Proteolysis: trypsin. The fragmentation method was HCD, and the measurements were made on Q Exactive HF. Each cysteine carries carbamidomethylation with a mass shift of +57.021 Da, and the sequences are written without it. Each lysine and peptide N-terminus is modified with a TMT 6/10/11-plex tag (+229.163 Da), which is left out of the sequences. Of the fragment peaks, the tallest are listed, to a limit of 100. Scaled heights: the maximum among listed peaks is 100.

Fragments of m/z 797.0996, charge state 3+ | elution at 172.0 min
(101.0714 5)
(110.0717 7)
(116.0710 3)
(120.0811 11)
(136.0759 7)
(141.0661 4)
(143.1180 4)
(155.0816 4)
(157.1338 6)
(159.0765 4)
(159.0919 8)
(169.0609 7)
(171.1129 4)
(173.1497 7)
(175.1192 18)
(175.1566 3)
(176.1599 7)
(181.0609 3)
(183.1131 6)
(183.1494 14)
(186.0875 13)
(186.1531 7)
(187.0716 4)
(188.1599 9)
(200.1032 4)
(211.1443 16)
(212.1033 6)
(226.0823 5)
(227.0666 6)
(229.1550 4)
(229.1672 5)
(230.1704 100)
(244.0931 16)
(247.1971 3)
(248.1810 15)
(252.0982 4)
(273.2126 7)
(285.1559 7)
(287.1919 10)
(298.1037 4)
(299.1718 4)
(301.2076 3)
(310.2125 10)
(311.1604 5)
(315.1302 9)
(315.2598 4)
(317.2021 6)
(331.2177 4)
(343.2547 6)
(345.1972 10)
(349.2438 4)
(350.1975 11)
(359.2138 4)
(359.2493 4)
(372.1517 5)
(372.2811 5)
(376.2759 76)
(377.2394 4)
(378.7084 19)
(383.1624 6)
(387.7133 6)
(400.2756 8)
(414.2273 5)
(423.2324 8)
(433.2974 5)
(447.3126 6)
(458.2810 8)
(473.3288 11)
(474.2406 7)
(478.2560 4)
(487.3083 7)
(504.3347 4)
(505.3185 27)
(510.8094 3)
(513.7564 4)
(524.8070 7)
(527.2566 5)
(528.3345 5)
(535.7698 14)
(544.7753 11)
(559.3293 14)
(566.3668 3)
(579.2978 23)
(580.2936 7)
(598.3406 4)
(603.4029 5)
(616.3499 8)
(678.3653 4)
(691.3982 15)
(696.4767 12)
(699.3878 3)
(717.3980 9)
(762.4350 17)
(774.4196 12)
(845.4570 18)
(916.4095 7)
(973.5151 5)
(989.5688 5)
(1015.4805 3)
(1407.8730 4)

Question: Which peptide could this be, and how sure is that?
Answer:
1. DLTGTGAQDAAIGQVAWEK, 0.99

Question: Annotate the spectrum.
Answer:
* 101.0714 = imm Q
* 159.0919 = imm W
* 230.1704 = intact tag
* 285.1559 = GQV internal
* 299.1718 = IGQ internal
* 315.1302 = AQD internal
* 317.2021 = a1
* 345.1972 = b1
* 359.2493 = y1-NH3
* 372.1517 = GAQD internal
* 376.2759 = y1
* 458.2810 = b2
* 487.3083 = y2-H2O
* 505.3185 = y2
* 559.3293 = b3
* 598.3406 = b4-H2O
* 616.3499 = b4
* 691.3982 = y3
* 699.3878 = b5-H2O
* 717.3980 = b5
* 762.4350 = y4
* 774.4196 = b6
* 845.4570 = b7
* 973.5151 = b8
* 989.5688 = y6

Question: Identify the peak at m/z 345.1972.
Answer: The annotation at m/z 345.1972 is b1, which stands for the first residue (D), charge 1+.

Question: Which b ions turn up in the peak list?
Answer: b1, b2, b3, b4, b5, b6, b7 and b8.

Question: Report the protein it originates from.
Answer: Ornithine cyclodeaminase (EHUX00137_LOCUS4690, A0A7S3W0E0), residues 345 to 363; it is shared, with other genes numbering 1.